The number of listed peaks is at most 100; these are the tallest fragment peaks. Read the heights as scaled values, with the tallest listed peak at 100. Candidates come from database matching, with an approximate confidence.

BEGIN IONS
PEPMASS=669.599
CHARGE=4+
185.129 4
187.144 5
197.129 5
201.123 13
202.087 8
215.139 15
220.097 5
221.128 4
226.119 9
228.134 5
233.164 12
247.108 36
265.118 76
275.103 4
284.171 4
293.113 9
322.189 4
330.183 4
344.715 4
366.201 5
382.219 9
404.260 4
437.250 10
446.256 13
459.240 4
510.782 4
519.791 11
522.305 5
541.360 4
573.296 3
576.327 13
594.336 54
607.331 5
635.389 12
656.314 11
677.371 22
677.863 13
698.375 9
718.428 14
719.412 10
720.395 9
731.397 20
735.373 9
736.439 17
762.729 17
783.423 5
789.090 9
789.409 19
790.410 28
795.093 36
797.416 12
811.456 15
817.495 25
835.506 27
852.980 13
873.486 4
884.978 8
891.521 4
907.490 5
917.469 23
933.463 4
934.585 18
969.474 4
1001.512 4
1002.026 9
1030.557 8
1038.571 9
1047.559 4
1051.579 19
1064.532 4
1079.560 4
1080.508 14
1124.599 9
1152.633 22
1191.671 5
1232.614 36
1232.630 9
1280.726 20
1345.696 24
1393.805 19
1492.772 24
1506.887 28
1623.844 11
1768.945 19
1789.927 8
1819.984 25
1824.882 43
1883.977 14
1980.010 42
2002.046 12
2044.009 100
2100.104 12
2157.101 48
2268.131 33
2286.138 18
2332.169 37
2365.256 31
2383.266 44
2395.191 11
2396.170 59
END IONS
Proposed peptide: EYPQRPPTLTFISDIWHPNVHK
Confidence: 99%
Modified residues: none; Molecular formula: C125H183N33O33; Bonds covered: 13 of 21; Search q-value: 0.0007; Source protein: E2 ubiquitin-conjugating enzyme (NEMVEDRAFT_v1g167818, A7S8Q9); Position in protein: 65-86; Precursor neutral mass: 2674.367 Da; Stretches of unproven order: E1-Y2, P3-R5, P6-T8, P18-V20, H21-K22
Fragment annotation:
265.118 → a2
594.336 → y5
2383.266 → y20
795.093 → y20+++
1232.614 → y10
2365.256 → y20-H2O
1492.772 → y12
1345.696 → y11
917.469 → y7
677.371 → PQRPPT internal
731.397 → y6
576.327 → PQRPP internal
2002.046 → y17
797.416 → y13++
656.314 → b5-H2O
382.219 → PQR internal
293.113 → b2
1789.927 → y15-H2O
1030.557 → y8
366.201 → y6++
275.103 → b2-H2O
284.171 → y2
969.474 → b8
459.240 → y7++
573.296 → y9++

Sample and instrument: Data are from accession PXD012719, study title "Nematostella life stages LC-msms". The sample derives from Nematostella vectensis. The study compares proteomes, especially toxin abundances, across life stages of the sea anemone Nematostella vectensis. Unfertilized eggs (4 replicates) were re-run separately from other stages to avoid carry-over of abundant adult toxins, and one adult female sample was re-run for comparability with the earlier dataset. Enzyme: trypsin. The measurements were made on Q Exactive. Fragments with a clear isotope pattern were recalculated as singly charged ions.